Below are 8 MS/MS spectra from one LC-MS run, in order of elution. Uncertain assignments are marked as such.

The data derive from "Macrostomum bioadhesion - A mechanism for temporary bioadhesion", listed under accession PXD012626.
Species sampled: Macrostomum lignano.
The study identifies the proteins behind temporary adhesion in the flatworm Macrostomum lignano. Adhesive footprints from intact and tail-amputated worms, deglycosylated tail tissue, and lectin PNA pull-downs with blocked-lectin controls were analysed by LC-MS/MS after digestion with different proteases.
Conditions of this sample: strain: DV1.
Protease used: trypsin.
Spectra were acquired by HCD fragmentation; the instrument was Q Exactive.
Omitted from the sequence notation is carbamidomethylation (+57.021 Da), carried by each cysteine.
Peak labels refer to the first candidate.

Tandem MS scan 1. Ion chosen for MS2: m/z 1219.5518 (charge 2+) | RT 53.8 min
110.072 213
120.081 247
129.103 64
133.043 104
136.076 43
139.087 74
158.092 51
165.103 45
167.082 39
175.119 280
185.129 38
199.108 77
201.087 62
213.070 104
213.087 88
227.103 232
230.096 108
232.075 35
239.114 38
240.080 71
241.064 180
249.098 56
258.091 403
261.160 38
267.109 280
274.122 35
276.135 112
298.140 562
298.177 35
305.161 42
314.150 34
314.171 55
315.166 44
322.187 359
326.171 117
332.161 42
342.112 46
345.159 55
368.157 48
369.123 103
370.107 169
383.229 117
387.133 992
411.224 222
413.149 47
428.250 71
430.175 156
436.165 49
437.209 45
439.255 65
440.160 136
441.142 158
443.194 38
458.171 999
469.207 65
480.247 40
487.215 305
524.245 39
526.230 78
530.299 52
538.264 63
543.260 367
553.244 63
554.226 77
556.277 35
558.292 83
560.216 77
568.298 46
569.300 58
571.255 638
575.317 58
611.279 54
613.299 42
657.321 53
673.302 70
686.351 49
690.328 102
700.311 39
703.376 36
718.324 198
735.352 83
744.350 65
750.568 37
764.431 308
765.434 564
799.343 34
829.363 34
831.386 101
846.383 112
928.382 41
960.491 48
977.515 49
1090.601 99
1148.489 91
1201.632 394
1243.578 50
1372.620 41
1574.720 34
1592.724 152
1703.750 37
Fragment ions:
458.171  b4
387.133  b3
571.255  b5
298.140  int(PEA)
258.091  b2
543.260  a5
487.215  y4
267.109  int(HE)
120.081  imm F
227.103  int(PE)
411.224  int(PEAL)
110.072  imm H
718.324  b6
430.175  a4
1592.724  y15
440.160  b4-H2O
276.135  int(FQ)
846.383  b7
230.096  a2
133.043  a1
369.123  b3-H2O
690.328  a6
831.386  y8
1148.489  y11
558.292  int(PEALF)
199.108  int(PE-CO)
240.080  b2-H2O
744.350  y7
469.207  y4-H2O
553.244  b5-H2O
201.087  int(EA)
249.098  int(HE-H2O)
314.171  int(EAL)
657.321  y6
686.351  int(PEALFQ)
368.157  int(HET)
332.161  int(PSF)
700.311  b6-H2O
239.114  int(HE-CO)
261.160  int(LF)
185.129  int(AL)
1703.750  y16-NH3
1574.720  y15-H2O
314.150  int(PSF-H2O)
829.363  b7-NH3
Peptide: CPEALFQPSFLGMESSGIHETT - 0.99
Elemental formula: C106H160N26O36S2
Matched intensity: 61%
Cleavages seen: 11 of 21
Neutral mass: 2437.089 Da
Order not fixed by the main ion series: C1-P2, P8-L11, G12-E14, G17-I18, H19-T22

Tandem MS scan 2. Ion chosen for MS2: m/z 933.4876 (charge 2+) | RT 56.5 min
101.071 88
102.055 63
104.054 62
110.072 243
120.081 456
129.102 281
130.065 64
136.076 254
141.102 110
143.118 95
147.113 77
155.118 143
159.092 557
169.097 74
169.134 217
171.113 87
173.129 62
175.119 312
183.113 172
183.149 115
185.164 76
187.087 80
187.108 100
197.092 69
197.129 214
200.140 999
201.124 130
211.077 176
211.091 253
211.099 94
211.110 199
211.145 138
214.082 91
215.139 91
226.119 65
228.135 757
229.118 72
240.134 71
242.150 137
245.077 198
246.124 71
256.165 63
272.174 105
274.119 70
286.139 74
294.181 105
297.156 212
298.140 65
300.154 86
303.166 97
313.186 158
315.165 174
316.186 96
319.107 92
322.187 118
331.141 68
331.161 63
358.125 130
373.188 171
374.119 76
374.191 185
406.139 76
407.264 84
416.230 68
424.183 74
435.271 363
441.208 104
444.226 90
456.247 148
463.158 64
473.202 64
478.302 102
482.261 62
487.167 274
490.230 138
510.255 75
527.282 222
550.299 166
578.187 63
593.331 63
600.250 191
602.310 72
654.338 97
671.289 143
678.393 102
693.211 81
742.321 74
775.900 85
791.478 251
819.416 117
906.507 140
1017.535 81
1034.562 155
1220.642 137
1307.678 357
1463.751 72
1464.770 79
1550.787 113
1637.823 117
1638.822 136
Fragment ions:
200.140  a2
228.135  b2
159.092  imm W
120.081  imm F
435.271  y3
1307.678  y10
175.119  y1
791.478  y6
297.156  b3-H2O
211.110  b2-NH3
315.165  b3
183.113  int(LS-H2O)
373.188  int(VSW)
550.299  y4
1034.562  y8
906.507  y7
1220.642  y9
1638.822  y14 13C
201.124  int(LS)
322.187  y2
819.416  y14++
1637.823  y14
1550.787  y13
441.208  b5-H2O
678.393  y5
187.108  int(VS)
654.338  y10++
101.071  imm Q
775.900  y13++
1017.535  y8-NH3
169.097  int(VS-H2O)
1463.751  y12
229.118  int(DL)
602.310  y9-NH3++
246.124  int(SW-CO)
274.119  int(SW)
298.140  b3-NH3
331.161  int(SSGV)
173.129  int(LS-CO)
Peptide: NLSSGVSWQDLKDLFR via the M+1 peak - 0.90
Elemental formula: C83H129N23O26
Matched intensity: 52%
Cleavages seen: 13 of 15
Neutral mass: 1864.961 Da (M+1 peak)
Order not fixed by the main ion series: N1-L2, G5-V6

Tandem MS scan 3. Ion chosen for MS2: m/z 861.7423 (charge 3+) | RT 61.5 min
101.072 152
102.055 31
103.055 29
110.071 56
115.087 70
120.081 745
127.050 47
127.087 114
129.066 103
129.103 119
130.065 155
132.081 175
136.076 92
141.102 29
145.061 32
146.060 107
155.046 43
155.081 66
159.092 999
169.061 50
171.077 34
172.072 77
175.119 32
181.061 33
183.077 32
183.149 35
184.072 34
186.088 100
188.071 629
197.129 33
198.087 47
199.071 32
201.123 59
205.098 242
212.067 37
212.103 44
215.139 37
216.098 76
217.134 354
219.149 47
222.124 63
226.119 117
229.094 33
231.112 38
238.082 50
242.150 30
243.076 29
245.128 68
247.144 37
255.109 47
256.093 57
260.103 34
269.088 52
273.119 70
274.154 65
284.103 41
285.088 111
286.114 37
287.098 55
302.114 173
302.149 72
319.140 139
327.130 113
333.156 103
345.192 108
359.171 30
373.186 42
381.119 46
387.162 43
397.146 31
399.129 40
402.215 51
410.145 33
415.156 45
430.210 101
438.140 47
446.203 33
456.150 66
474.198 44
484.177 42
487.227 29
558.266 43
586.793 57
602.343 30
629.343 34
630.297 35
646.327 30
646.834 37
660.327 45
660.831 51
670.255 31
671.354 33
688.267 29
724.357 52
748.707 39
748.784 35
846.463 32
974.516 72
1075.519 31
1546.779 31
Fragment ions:
159.092  imm W
120.081  imm F
205.098  y1
302.114  y2-NH3
101.072  a2
319.140  y2
226.119  b3
327.130  int(PDN)
345.192  a4
129.066  b2
333.156  int(FGQ)
430.210  b5
186.088  int(GAG)
216.098  int(SGA)
974.516  b9
302.149  int(GPF)
273.119  int(GQS)
724.357  b13++
402.215  a5
198.087  int(SGA-H2O)
255.109  int(GQS-H2O)
474.198  int(PDNF)
558.266  b6
373.186  b4
286.114  int(GNN)
671.354  b7
1546.779  b14
359.171  int(GPFG)
688.267  y7-NH3
Peptide: AGPFGQLFRPDNFVFGQSGAGNNW - 0.90
Elemental formula: C119H163N33O33
Matched intensity: 47%
Cleavages seen: 11 of 23
Neutral mass: 2582.205 Da
Order not fixed by the main ion series: A1-G2, F8-R9, P10-F13, F15-N22

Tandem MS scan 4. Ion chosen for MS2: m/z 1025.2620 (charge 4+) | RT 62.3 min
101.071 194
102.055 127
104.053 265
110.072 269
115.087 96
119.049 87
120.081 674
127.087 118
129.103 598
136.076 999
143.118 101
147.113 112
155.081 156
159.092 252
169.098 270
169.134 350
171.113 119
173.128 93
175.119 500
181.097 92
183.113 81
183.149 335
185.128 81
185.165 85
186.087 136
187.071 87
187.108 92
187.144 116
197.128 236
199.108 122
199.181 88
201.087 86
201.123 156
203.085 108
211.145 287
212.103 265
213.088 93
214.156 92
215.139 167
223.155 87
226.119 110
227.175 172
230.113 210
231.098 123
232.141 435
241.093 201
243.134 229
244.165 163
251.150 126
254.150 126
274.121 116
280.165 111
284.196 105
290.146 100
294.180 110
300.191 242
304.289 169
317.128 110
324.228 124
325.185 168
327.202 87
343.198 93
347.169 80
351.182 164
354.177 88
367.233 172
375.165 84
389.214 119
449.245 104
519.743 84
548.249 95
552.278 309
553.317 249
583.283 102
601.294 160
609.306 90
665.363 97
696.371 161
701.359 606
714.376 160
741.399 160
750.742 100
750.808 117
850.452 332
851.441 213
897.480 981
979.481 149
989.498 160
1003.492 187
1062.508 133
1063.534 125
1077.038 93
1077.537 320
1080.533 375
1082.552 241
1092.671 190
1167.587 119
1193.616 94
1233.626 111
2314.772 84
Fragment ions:
136.076  imm Y
175.119  y1
1080.533  y9
552.278  y4
110.072  imm H
104.053  imm M
241.093  b3-H2O
101.071  imm Q
325.185  int(ITQ-H2O)
696.371  b7-H2O
601.294  b6
714.376  b7
979.481  y8
102.055  imm E
324.228  int(IPI)
389.214  y3
583.283  b6-H2O
290.146  y2
665.363  y5
1193.616  y10
343.198  int(ITQ)
354.177  b4-H2O
Peptide: NGSITQIPILSMPN[+0.9840]DDITHPIPDLTGYITEGQIYVDR - 0.80; NGSITQIPILSMPNDDITHPIPDLTGYITEGQIYVDR via the M+1 peak - 0.05
Either deamidation, or the instrument picked a heavier isotope.
Neutral mass: 4097.019 Da

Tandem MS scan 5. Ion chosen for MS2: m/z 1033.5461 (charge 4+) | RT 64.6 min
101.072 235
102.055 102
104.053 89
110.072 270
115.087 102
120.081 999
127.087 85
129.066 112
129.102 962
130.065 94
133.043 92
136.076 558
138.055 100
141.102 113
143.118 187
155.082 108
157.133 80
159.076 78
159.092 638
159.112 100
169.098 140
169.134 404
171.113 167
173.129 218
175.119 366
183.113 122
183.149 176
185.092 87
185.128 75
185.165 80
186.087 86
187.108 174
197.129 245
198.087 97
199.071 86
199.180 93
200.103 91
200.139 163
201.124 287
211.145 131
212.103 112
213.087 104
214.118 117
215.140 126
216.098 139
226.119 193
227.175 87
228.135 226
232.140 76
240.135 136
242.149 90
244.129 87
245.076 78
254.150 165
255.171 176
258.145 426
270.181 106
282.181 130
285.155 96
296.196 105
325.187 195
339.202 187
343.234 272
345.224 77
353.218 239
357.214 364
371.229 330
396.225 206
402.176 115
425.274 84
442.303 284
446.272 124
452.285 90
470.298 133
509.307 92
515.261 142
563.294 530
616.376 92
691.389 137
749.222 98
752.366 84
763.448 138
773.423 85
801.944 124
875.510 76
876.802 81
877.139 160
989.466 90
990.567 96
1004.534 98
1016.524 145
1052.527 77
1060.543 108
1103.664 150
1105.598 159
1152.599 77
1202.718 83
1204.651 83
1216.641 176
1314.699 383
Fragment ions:
159.092  imm W
136.076  imm Y
563.294  y5
175.119  y1
228.135  int(GIG)
1105.598  y10
1016.524  y20++
515.261  b5
216.098  b3
691.389  y6
801.944  y15++
402.176  b4
102.055  imm E
1004.534  y9
198.087  b3-H2O
285.155  int(NIG)
104.053  imm M
773.423  y14++
752.366  b14++
1204.651  y11
232.140  y2
875.510  y8
Peptide: SGAWLGYTGRPIEDVVNIGIGGSDLGPLMVTEALKPYAGR via the M+1 peak - 0.85; SGAWLGYTGRPIEDVVN[+0.9840]IGIGGSDLGPLMVTEALKPYAGR - 0.05
Either deamidation, or the instrument picked a heavier isotope.
Elemental formula: C185H293N49O56S
Matched intensity: 24%
Cleavages seen: 15 of 39
Neutral mass: 4130.155 Da (M+1 peak)
Order not fixed by the main ion series: S1-A3, G6-D14, V15-I20, G21-L25, P27-M29, A33-L34, P36-A38

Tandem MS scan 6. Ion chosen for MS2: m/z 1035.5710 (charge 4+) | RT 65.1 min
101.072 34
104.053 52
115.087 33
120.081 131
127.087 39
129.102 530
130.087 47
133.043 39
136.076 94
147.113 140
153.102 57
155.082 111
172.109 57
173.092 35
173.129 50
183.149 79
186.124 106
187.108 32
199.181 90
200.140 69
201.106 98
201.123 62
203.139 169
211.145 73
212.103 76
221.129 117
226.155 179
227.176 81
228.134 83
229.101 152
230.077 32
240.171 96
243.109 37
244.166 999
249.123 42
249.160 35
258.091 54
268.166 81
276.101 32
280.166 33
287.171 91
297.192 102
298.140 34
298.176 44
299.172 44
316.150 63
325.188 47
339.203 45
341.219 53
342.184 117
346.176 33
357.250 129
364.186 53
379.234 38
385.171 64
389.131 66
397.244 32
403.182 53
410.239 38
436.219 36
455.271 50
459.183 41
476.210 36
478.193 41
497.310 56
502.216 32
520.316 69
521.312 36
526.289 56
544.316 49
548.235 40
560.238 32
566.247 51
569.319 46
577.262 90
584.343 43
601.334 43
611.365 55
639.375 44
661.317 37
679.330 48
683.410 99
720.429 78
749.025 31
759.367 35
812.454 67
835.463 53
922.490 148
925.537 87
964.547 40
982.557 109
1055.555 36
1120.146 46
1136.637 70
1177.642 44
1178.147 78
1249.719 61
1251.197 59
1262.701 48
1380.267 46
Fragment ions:
244.166  y2
129.102  y1-H2O
226.155  y2-H2O
922.490  y8
147.113  y1
120.081  imm F
357.250  y3
982.557  b10
683.410  b7
136.076  imm Y
287.171  b3
925.537  b9
268.166  int(LGP)
1178.147  b23++ 13C
720.429  y6
212.103  int(GPG)
1136.637  b12
520.316  y4
812.454  b8
316.150  int(SVE)
1249.719  b13
1251.197  y22++
497.310  b5
526.289  int(PLSVE)
258.091  int(MGS-H2O)
364.186  int(SIY)
835.463  y7
341.219  int(INL)
403.182  int(LSDS)
104.053  imm M
455.271  int(GIQR)
1262.701  y11
130.087  y1-NH3
325.188  int(LGPG)
1120.146  y20++
339.203  int(PLQ)
298.176  int(PLS)
299.172  int(GIQ)
1177.642  b23++
639.375  int(PLSVEL)
584.343  b6
964.547  b10-H2O
410.239  int(PLQA)
249.160  b5++
101.072  imm Q
298.140  int(SVE-H2O)
346.176  int(SIY-H2O)
280.166  int(PLS-H2O)
397.244  int(PLSV)
276.101  int(MGS)
Peptide: TGKPLSVELGPGIMGSIFDGIQRPLQAINLLSDSIYIPK via the M+1 peak - 0.99
Elemental formula: C188H309N47O55S
Matched intensity: 60%
Cleavages seen: 20 of 38
Neutral mass: 4138.255 Da (M+1 peak)
Order not fixed by the main ion series: T1-K3, P4-L5, P11-G12, M14-I17, F18-D19, G20-R23, P24-I28, N29-L31, S34-I35

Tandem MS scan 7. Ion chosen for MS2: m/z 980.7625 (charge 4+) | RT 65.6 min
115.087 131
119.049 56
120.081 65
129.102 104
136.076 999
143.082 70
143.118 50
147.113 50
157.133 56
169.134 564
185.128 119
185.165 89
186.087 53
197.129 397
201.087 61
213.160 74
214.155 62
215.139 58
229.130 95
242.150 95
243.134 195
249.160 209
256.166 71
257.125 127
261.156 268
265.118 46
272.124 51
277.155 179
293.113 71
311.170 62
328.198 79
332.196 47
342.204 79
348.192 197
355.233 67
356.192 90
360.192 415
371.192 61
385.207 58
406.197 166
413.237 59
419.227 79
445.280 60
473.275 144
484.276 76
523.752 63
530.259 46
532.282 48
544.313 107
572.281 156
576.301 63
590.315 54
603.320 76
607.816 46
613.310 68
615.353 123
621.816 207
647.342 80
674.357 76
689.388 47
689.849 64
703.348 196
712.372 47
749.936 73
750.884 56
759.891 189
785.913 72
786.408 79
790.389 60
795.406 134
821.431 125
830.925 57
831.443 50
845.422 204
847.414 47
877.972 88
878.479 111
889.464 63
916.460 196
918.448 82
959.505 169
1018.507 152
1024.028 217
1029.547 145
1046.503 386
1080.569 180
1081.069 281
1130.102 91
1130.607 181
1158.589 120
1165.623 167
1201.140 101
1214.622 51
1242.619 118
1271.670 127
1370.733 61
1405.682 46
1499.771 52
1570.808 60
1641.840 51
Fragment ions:
136.076  imm Y
169.134  int(PV-CO)
360.192  int(PVY)
197.129  int(PV)
1046.503  b11
1081.069  y20++ 13C
261.156  y2
1024.028  y19++
249.160  int(YL-CO)
621.816  b13++
845.422  y8
348.192  int(YLA)
703.348  b14++
916.460  y9
243.134  int(LE)
759.891  b15++
1130.607  y21++ 13C
1080.569  y20++
277.155  int(YL)
959.505  y18++
1165.623  y22++
406.197  int(LEY)
572.281  b12++
1018.507  a11
1029.547  y10
473.275  int(PVYL)
795.406  b16++
115.087  int(AA-CO)
1271.670  y12
257.125  int(NAA)
821.431  y16++
615.353  int(PVYLAA)
1158.589  y11
185.128  int(LA)
1242.619  b13
878.479  y17++ 13C
544.313  int(PVYLA)
129.102  y1-H2O
1201.140  y23++
242.150  int(AAV)
1130.102  y21++
356.192  int(LAGN)
185.165  int(VL-CO)
877.972  y17++
918.448  b9
786.408  b16-H2O++
419.227  int(YLAA)
342.204  int(VLE)
674.357  y6
603.320  y5
213.160  int(VL)
785.913  y15++
293.113  int(EY)
256.166  int(LAA)
143.082  int(AA)
613.310  b13-NH3++
355.233  int(LAAV)
523.752  b11++
1370.733  y13
371.192  int(AAEV)
201.087  int(AE)
1570.808  y15
790.389  b7
413.237  int(AVLE)
385.207  int(LAAE)
215.139  int(LE-CO)
830.925  b17++
750.884  b15-H2O++
157.133  int(LA-CO)
186.087  int(NA)
1499.771  y14
1641.840  y16
272.124  int(AAE)
1214.622  a13
147.113  y1
532.282  y4
847.414  b8
1405.682  b14
265.118  int(EY-CO)
Peptide: GNYAERVGAGAPVYLAAVLEYLAAEVLELAGNAARDNK via the M+1 peak - 0.99
Elemental formula: C174H276N48O55
Matched intensity: 89%
Cleavages seen: 28 of 37
Neutral mass: 3919.021 Da (M+1 peak)
Order not fixed by the main ion series: G1-V7, G10-A11, G31-N32, R35-D36

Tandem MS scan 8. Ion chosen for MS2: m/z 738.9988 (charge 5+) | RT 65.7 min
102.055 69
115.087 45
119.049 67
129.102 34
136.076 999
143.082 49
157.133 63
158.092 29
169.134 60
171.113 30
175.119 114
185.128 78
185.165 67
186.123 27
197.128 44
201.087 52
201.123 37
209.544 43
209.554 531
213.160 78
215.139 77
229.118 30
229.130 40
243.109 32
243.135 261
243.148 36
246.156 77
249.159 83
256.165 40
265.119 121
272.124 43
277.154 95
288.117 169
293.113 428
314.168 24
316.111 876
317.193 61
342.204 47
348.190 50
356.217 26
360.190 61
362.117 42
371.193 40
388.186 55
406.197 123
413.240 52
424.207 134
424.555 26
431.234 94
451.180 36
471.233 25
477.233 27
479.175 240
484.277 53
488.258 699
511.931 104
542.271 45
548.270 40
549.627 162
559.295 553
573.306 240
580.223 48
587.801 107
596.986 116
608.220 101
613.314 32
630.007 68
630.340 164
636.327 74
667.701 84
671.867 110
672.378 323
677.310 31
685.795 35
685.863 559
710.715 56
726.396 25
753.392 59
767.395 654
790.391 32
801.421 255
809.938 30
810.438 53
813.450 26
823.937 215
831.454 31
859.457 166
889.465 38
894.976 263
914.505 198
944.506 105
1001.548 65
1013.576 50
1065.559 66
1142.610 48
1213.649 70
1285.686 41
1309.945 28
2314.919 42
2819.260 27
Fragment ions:
136.076  imm Y
488.258  y5
767.395  b15++
685.863  b14++
559.295  y6
293.113  int(EY)
672.378  y7
894.976  b18++
243.135  int(LE)
801.421  y8
573.306  b17+++
823.937  b16++
914.505  y9
859.457  b17++
630.340  b19+++ 13C
549.627  b16+++
406.197  int(LEY)
265.119  int(EY-CO)
596.986  b18+++
175.119  y1
587.801  b12++
944.506  b19++
511.931  b15+++
277.154  int(YL)
431.234  y4
667.701  b20+++
249.159  int(YL-CO)
185.128  int(LA)
213.160  int(VL)
215.139  int(LE-CO)
246.156  y2
636.327  b13++
1213.649  y12
102.055  imm E
630.007  b19+++
185.165  int(VL-CO)
157.133  int(LA-CO)
317.193  y3
360.190  int(PVY)
169.134  int(PV-CO)
710.715  b21+++
388.186  int(LEY-H2O)
413.240  int(AVLE)
201.087  int(AE)
348.190  int(YLA)
1013.576  y10
143.082  int(AA)
1142.610  y11
342.204  int(VLE)
115.087  int(AA-CO)
542.271  y6-NH3
197.128  int(PV)
272.124  int(AAE)
1285.686  y25-NH3++
256.165  int(LAA)
371.193  int(AAEV)
229.130  y2-NH3
201.123  int(EV-CO)
243.109  int(AGN)
171.113  int(AV)
229.118  int(EV)
158.092  y1-NH3
477.233  int(EYLA)
186.123  b2
424.555  b13+++
356.217  int(LEL)
471.233  y5-NH3
314.168  int(ELA)
Peptide: KGNYAERVGAGAPVYLAAVLEYLAAEVLELAGNAAR via the M+1 peak - 0.99
Elemental formula: C166H265N45O50
Matched intensity: 75%
Cleavages seen: 23 of 35
Neutral mass: 3689.958 Da (M+1 peak)
Order not fixed by the main ion series: K1-G2, N3-A12, Y22-A24